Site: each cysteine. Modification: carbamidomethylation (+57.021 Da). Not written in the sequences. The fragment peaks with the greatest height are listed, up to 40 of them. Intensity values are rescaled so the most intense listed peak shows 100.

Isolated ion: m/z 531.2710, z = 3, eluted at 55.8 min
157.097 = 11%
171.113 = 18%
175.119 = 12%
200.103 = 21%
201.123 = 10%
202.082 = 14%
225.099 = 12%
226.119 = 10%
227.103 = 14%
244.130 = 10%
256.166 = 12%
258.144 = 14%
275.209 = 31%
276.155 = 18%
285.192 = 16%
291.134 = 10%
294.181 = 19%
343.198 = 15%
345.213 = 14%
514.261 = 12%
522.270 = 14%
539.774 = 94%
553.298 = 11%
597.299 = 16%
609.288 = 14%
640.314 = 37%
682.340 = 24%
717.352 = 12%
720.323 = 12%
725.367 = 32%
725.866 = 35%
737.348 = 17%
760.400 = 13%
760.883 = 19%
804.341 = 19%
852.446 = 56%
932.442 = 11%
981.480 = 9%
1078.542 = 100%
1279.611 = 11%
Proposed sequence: AAGISNPEGIEYDKK
Assignment confidence: high
Elemental formula: C69H110N18O25 | Monoisotopic mass: 1590.7890 Da | Mass error: +1.4 ppm | Explained intensity: 67% | Bonds covered: 10 of 14 | From protein: Cytochrome b (petB, O66459) | Precursor neutral mass: 1590.791 Da
Labelled peaks: 275.21 = y2 | 553.30 = y4 | 682.34 = y5 | 852.45 = y7 | 981.48 = y8 | 1078.54 = y9 | 539.77 = y9^2+ | 1279.61 = y11 | 640.31 = y11^2+ | 725.37 = y13^2+ | 760.88 = y14^2+ | 200.10 = b3 | 514.26 = b6 | 171.11 = int. GI | 201.12 = int. IS | 202.08 = int. SN | 227.10 = int. PE | 244.13 = int. DK | 258.14 = int. GIS | 725.87 = y13^2+ iso1

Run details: The specimen is from Aquifex aeolicus. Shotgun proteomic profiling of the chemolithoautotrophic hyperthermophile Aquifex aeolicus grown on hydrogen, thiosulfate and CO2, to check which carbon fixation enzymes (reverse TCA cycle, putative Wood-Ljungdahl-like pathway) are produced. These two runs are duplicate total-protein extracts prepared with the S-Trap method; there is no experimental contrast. Sample details: strain: VF5; material: cells; medium: SME mineral medium with thiosulfate under H2/CO2; time: late exponential phase; extract: total protein extract (5% SDS), S-Trap digestion. The proteins were cleaved with trypsin. Acquisition details: instrument Q Exactive, fragmentation HCD.